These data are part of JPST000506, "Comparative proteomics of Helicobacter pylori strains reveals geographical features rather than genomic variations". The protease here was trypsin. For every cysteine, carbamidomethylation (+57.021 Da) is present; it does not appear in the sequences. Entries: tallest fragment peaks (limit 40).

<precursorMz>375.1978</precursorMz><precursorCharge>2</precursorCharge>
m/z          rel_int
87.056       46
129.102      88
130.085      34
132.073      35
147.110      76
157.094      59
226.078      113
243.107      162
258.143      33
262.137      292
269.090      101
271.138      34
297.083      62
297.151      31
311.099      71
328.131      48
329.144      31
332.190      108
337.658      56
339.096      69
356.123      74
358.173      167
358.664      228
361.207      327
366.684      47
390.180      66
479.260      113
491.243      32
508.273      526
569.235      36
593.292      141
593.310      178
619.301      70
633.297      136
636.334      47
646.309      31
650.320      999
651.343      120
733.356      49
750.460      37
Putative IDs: {"VGNFGQK": "99%"}
Calculated monoisotopic mass: 748.3868 Da
Mass error: -7.7 ppm
Matched intensity: 40%
Precursor neutral mass: 748.381 Da
Order not shown by the fragments: G5-Q6
Annotation:
147.110,y1
332.190,y3
479.260,y4
593.310,y5
297.151,y5^2
650.320,y6
157.094,b2
271.138,b3
130.085,y1-NH3
258.143,y2-NH3
633.297,y6-NH3
129.102,a2
366.684,p-NH3^2
87.056,N immonium